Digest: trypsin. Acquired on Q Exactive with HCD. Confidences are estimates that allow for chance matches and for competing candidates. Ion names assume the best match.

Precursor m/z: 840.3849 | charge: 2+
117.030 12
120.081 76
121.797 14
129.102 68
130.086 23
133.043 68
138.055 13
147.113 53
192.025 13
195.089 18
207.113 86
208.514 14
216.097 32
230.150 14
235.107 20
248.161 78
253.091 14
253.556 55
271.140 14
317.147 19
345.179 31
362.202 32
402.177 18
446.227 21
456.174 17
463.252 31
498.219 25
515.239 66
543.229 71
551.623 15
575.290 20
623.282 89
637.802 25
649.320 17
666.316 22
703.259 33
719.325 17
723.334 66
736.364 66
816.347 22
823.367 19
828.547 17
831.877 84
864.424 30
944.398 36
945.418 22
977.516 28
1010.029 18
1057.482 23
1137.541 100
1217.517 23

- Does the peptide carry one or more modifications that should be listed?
  Yes, list carbamidomethylation on C6 and carbamidomethylation on C10.

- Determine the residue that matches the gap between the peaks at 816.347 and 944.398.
  The two peaks differ by 128.051; this matches glutamine (Q), residue mass 128.059.

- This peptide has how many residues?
  14 residues.

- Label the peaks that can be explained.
  y9 at 1137.541, y5 at 623.282, a2 at 207.113, precursor-NH3++ at 831.877, y2 at 248.161, imm. F at 120.081, b5 at 543.229, imm. C(cam) at 133.043, y1-H2O at 129.102, y6 at 736.364, a5 at 515.239, y12++ at 723.334, y1 at 147.113, b8 at 944.398, b6 at 703.259, internal-TN at 216.097, y3 at 362.202, y4 at 463.252, y3-NH3 at 345.179, y7 at 864.424, y8 at 977.516, y10++ at 637.802, y1-NH3 at 130.086, b9 at 1057.482, b10 at 1217.517, b7 at 816.347, y11++ at 666.316, y4-NH3 at 446.227, b2 at 235.107, internal-TNT at 317.147, internal-C[Carbamidomethyl]LQ at 402.177, internal-GH at 195.089, y2-H2O at 230.150

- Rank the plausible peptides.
  SFNGHC[Carbamidomethyl]LQLC[Carbamidomethyl]TNTK (99%)

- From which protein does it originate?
  EGF-like domain-containing protein (NEMVEDRAFT_v1g96560, A7RXB8), residues 295 to 308.

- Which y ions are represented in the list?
  y1, y2, y3, y4, y5, y6, y7, y8, y9, y10, y11 and y12.